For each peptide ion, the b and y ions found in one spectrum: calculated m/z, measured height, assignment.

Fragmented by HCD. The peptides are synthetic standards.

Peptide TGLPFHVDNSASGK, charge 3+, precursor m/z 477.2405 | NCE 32
147.113: 9 y_1
159.076: 36 b_2
204.134: 15 y_2
272.160: 8 b_3
291.166: 21 y_3
327.174: 1 b_6 2+
362.203: 6 y_4
449.235: 7 y_5
457.720: 93 y_9 2+
531.254: 29 y_10 2+
534.759: 1 b_10 2+
563.278: 14 y_6
579.781: 100 y_11 2+
636.323: 12 y_12 2+
653.341: 1 b_6
664.833: 12 y_13 2+
678.305: 37 y_7
777.374: 48 y_8
914.433: 32 y_9
1061.501: 9 y_10
1158.554: 3 y_11

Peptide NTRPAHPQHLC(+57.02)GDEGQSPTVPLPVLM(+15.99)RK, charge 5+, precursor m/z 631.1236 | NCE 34
147.113: 18 y_1
216.098: 12 b_2
339.178: 18 b_6 2+
372.199: 20 b_3
380.231: 78 y_6 2+
422.925: 28 y_11 3+
436.773: 4 y_7 2+
438.216: 10 b_11 3+
450.249: 8 y_3
451.733: 15 b_8 2+
457.223: 7 b_12 3+
485.299: 71 y_8 2+
495.565: 79 b_13 3+
520.263: 57 b_9 2+
534.834: 21 y_9 2+
538.579: 32 b_14 3+
540.289: 23 b_5
557.587: 39 b_15 3+
563.333: 22 y_4
576.805: 34 b_10 2+
585.357: 4 y_10 2+
600.273: 19 b_16 3+
629.283: 14 b_17 3+
633.884: 39 y_11 2+
656.820: 24 b_11 2+
662.402: 10 y_5
677.348: 100 b_6
685.331: 16 b_12 2+
695.317: 5 b_19 3+
742.844: 95 b_13 2+
759.455: 87 y_6
807.366: 37 b_14 2+
835.876: 42 b_15 2+
872.539: 8 y_7
899.906: 26 b_16 2+
902.459: 20 b_8
943.422: 9 b_17 2+
969.591: 96 y_8
1039.518: 8 b_9
1152.602: 6 b_10
1169.708: 4 y_10

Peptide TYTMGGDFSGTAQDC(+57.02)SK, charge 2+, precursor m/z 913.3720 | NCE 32
147.113: 8 y_1
234.145: 23 y_2
265.118: 100 b_2
366.166: 60 b_3
394.175: 43 y_3
509.202: 51 y_4
637.261: 32 y_5
665.272: 6 y_13 2+
708.298: 44 y_6
781.317: 5 y_15 2+
809.346: 25 y_7
866.367: 60 y_8
953.399: 71 y_9
1100.468: 41 y_10
1215.495: 16 y_11
1272.516: 31 y_12
1329.538: 74 y_13
1460.578: 25 y_14
1561.626: 16 y_15